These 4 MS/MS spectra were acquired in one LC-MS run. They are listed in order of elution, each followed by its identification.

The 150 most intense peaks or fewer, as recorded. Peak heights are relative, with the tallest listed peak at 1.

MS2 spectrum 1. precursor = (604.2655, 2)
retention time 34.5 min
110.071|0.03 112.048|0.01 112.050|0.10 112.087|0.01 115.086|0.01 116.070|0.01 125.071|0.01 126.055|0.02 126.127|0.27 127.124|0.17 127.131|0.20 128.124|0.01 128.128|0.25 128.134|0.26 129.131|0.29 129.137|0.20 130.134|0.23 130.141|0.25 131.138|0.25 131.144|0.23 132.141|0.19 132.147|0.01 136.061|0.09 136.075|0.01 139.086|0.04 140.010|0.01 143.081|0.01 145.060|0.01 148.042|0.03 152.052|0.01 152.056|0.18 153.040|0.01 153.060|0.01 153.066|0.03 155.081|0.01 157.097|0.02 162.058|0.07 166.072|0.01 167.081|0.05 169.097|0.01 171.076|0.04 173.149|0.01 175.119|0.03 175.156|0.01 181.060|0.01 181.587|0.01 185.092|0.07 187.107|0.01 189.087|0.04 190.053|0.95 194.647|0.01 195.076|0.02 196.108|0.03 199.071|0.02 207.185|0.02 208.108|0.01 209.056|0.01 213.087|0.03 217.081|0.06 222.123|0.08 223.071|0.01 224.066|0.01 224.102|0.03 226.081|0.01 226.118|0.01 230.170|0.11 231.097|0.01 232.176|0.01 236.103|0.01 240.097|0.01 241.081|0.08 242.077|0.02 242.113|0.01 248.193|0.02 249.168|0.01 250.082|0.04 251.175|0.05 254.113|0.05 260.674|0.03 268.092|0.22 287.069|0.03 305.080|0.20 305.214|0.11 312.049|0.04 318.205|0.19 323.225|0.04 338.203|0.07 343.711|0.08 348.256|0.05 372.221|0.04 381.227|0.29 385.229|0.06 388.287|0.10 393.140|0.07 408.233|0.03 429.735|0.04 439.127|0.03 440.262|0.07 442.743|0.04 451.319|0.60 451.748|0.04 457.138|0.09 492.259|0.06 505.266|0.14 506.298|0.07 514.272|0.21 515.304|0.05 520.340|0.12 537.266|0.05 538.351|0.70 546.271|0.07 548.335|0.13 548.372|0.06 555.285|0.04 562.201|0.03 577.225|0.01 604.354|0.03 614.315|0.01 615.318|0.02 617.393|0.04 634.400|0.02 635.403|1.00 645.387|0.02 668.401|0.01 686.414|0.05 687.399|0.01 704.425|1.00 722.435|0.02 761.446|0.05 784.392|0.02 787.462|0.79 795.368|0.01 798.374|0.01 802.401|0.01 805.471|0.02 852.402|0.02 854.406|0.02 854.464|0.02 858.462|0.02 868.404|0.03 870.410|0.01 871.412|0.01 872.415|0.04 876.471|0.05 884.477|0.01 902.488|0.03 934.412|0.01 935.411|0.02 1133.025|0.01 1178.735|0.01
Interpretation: [Acetyl]-M[Oxidation]DTS[Phospho]PSK[TMTpro]
Probability: 98%
Alternative assignments: -
Assignments:
ion	m/z
reporter	126.13
reporter	127.12
reporter	127.13
reporter	128.12
reporter	128.13
reporter	128.13
reporter	129.13
reporter	129.14
reporter	130.13
reporter	130.14
reporter	131.14
reporter	131.14
reporter	132.14
reporter	132.15
PS-CO internal	157.10
a1+	162.06
PS-H2O internal	167.08
PS internal	185.09
DT-CO internal	189.09
b1+	190.05
DT-H2O internal	199.07
DT internal	217.08
b2-CH4SO+	241.08
b2-H2O+	287.07
b2+	305.08
whole tag	305.21
y1+	451.32
y2-H2O+	520.34
y2+	538.35
y3-H2O+	617.39
y3+	635.40
y4-H3PO4+	704.43
y4-H2O+	784.39
y4+	802.40
y5-H3PO4+	805.47

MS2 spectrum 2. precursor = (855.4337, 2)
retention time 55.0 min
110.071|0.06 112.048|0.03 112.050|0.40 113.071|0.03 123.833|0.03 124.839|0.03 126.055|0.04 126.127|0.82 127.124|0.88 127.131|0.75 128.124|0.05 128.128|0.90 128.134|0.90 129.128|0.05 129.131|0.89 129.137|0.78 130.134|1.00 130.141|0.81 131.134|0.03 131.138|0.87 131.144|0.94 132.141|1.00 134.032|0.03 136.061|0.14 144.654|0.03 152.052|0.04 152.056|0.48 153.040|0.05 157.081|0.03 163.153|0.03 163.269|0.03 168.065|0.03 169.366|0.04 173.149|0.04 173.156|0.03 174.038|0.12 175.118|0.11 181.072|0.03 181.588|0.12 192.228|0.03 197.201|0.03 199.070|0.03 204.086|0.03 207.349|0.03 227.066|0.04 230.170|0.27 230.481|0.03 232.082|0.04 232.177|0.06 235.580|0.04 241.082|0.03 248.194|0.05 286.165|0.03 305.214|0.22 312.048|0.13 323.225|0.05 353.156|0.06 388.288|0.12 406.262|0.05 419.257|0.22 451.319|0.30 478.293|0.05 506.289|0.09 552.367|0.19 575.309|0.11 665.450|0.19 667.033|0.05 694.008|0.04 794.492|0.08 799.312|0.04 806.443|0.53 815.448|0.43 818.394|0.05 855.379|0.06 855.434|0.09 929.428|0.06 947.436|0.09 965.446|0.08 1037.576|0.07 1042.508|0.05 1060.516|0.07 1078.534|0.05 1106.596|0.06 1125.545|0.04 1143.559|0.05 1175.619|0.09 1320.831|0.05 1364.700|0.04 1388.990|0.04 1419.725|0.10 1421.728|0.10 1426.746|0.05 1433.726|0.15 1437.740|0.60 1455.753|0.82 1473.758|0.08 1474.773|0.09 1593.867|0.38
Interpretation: [TMTpro]-NSS[Phospho]NEELTK[TMTpro]
Probability: 98%
Alternative assignments: -
Assignments:
ion	m/z
reporter	126.13
reporter	127.12
reporter	127.13
reporter	128.12
reporter	128.13
reporter	128.13
reporter	129.13
reporter	129.13
reporter	129.14
reporter	130.13
reporter	130.14
reporter	131.13
reporter	131.14
reporter	131.14
reporter	132.14
whole tag	305.21
b1+	419.26
y1+	451.32
a2+	478.29
b2+	506.29
y2+	552.37
b3-H3PO4+	575.31
y3+	665.45
y4+	794.49
parent-H3PO4++	806.44
b5-H3PO4+	818.39
parent++	855.43
b6-H3PO4+	947.44
y6+	1037.58
b7-H3PO4+	1060.52
y7-H3PO4+	1106.60

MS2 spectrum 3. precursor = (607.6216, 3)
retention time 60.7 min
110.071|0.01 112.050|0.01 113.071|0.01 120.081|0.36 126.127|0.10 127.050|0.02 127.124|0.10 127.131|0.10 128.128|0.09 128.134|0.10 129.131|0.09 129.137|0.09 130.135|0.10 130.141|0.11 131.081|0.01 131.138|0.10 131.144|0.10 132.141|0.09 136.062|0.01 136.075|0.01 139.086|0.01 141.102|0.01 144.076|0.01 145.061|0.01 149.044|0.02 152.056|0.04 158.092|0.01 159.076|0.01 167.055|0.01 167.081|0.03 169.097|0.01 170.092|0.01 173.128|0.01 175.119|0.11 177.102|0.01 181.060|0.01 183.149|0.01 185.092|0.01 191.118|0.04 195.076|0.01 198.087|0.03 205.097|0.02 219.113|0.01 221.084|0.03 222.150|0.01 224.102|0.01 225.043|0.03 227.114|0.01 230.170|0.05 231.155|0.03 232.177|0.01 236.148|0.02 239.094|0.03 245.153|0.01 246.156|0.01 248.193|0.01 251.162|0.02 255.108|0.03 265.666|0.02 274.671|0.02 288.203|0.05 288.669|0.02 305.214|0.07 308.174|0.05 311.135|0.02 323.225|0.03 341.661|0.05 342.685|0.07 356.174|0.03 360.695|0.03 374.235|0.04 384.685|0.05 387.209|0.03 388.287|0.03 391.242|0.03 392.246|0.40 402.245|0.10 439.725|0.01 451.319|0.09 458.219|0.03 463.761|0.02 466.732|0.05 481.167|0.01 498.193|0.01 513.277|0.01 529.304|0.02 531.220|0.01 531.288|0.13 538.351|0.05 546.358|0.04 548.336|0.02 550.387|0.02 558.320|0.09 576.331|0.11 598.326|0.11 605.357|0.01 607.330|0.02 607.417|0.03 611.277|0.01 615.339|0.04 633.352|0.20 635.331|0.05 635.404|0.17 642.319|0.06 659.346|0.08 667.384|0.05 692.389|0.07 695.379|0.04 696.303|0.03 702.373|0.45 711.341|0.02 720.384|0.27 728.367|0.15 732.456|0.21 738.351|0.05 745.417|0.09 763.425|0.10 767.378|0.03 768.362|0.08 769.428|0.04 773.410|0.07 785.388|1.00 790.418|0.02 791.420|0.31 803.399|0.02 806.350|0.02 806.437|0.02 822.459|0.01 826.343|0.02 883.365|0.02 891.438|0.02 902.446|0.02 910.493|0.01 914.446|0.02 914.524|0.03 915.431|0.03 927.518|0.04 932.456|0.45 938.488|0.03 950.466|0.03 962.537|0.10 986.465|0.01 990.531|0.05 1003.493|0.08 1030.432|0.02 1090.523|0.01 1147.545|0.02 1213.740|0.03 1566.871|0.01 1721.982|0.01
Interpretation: [TMTpro]-SPSGSAFGS[Phospho]QENLR
Probability: 99%
Alternative assignments: -
Assignments:
ion	m/z
F immonium	120.08
reporter	126.13
SG-H2O internal	127.05
reporter	127.12
reporter	127.13
reporter	128.13
reporter	128.13
reporter	129.13
reporter	129.14
reporter	130.14
reporter	130.14
SA-CO internal	131.08
reporter	131.14
reporter	131.14
reporter	132.14
SG internal	145.06
y1-NH3+	158.09
SA internal	159.08
PS-H2O internal	167.08
y1+	175.12
FG-CO internal	177.10
PS internal	185.09
AF-CO internal	191.12
FG internal	205.10
AF internal	219.11
y2+	288.20
whole tag	305.21
b1+	392.25
y3+	402.25
y8-H3PO4++	466.73
y4-H2O+	513.28
y4+	531.29
a3+	548.34
b3-H2O+	558.32
b3+	576.33
a4+	605.36
b4-H2O+	615.34
b4+	633.35
y5-NH3+	642.32
y5+	659.35
a5+	692.39
b5-H2O+	702.37
b5+	720.38
y6-H3PO4+	728.37
a6+	763.43
b6-H2O+	773.41
y7-H3PO4+	785.39
b6+	791.42
y6+	826.34
y7+	883.37
a7+	910.49
y8-H3PO4+	932.46
b7+	938.49
y9-H3PO4+	1003.49
y8+	1030.43
y10-H3PO4+	1090.52
y11-H3PO4+	1147.55

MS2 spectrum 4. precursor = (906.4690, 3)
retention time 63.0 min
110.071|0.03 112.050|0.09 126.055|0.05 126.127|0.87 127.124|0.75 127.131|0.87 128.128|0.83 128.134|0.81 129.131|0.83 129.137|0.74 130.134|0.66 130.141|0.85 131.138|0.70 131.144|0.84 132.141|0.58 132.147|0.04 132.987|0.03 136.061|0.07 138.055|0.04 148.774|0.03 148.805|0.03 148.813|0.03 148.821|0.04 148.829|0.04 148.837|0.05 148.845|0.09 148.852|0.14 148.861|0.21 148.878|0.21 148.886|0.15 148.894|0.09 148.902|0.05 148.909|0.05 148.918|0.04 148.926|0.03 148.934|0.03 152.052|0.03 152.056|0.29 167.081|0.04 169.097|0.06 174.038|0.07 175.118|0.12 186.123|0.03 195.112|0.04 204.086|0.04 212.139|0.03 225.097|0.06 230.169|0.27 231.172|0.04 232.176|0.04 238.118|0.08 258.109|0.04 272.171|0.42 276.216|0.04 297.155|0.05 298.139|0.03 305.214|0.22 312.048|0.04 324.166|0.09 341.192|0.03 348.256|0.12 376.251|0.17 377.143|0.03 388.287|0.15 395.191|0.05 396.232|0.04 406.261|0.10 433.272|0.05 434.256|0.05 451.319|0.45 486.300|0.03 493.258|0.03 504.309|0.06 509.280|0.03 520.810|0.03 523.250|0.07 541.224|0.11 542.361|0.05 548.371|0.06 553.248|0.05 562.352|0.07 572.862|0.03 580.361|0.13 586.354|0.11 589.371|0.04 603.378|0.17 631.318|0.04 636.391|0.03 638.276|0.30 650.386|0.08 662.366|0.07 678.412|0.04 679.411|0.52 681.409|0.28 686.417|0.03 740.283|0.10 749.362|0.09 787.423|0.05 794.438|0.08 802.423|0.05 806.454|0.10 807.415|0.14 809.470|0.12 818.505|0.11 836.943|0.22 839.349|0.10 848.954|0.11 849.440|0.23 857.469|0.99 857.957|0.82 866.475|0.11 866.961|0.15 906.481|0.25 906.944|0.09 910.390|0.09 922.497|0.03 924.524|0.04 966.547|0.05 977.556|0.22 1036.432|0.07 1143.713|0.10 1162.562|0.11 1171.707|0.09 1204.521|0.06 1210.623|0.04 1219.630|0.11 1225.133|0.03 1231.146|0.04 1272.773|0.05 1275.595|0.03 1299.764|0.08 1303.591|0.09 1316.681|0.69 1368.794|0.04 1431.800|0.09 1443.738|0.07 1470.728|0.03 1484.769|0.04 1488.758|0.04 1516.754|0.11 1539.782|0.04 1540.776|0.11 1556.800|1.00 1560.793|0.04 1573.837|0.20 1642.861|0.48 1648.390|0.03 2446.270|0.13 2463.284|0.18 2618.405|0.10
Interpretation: [TMTpro]-QRPLTASLQC[Carbamidomethyl]NS[Phospho]PAQTEK[TMTpro]
Probability: 99%
Alternative assignments: -
Assignments:
ion	m/z
reporter	126.13
reporter	127.12
reporter	127.13
reporter	128.13
reporter	128.13
reporter	129.13
reporter	129.14
reporter	130.13
reporter	130.14
reporter	131.14
reporter	131.14
reporter	132.14
reporter	132.15
PAQ internal	297.16
whole tag	305.21
y4-H2O++	396.23
b1+	433.27
y1+	451.32
b6++	486.30
b7-H2O++	520.81
y2-H2O+	562.35
y2+	580.36
b8++	586.35
b2+	589.37
b9++	650.39
y3+	681.41
b11++	787.42
y4+	809.47
y6+	977.56
a8+	1143.71
b8+	1171.71
b9+	1299.76
b11-NH3+	1556.80
b11+	1573.84
b12-H3PO4+	1642.86

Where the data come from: Derived from Mus musculus. Experimental condition: material: chondrocytes; extract: phosphopeptide enriched (Fe-NTA); fraction: 01. The proteins underwent trypsin digestion. The data come from Orbitrap Fusion Lumos.